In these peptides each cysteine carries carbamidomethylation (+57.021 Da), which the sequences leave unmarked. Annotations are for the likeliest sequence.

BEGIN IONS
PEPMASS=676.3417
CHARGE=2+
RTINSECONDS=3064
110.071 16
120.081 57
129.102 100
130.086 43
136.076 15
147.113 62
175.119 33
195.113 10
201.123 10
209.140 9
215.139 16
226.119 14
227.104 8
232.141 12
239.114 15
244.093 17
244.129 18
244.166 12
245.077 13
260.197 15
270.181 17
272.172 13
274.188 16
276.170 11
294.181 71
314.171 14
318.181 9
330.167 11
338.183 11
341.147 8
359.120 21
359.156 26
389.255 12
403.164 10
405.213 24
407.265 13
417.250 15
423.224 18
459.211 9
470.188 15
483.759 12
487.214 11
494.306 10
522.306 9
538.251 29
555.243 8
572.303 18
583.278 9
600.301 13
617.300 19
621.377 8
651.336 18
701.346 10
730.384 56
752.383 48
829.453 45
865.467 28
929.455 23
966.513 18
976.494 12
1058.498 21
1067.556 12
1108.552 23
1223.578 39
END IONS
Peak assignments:
ion	m/z
Imm-F	120.081
y_1-H2O	129.102
y_1-NH3	130.086
y_1	147.113
int(IT)	215.139
b_2-H2O	226.119
b_2-NH3	227.104
int(DQ)	244.093
b_2	244.129
int(DE)	245.077
y_2-H2O	276.170
y_2	294.181
int(TLD)	330.167
b_3-H2O	341.147
int(DDQ)	359.120
b_3	359.156
y_3-H2O	405.213
y_3	423.224
int(TLDE)	459.211
b_4-NH3	470.188
b_4	487.214
y_4	538.251
a_5	572.303
b_5-NH3	583.278
b_5	600.301
y_5	651.336
b_6	701.346
y_6	752.383
y_7	865.467
b_8	929.455
y_8-NH3	976.494
b_9	1058.498
y_9	1108.552
y_10	1223.578
Match: KDDQITLDEFK, secure, 99%
Chemical formula: C59H94N14O22; Intensity explained: 65%; From protein: Visinin-like protein 1 (VSNL1, P62760); Precursor neutral mass: 1350.669 Da; Stretches of unproven order: none

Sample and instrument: Species sampled: Homo sapiens. Experimental condition: clinical group: histologically normal; time: adult; material: frontal cortex; extract: basic reversed-phase peptide fractionation; method: basic reversed-phase fractionation, LTQ Orbitrap Elite; fraction: 20. Fragmentation = HCD.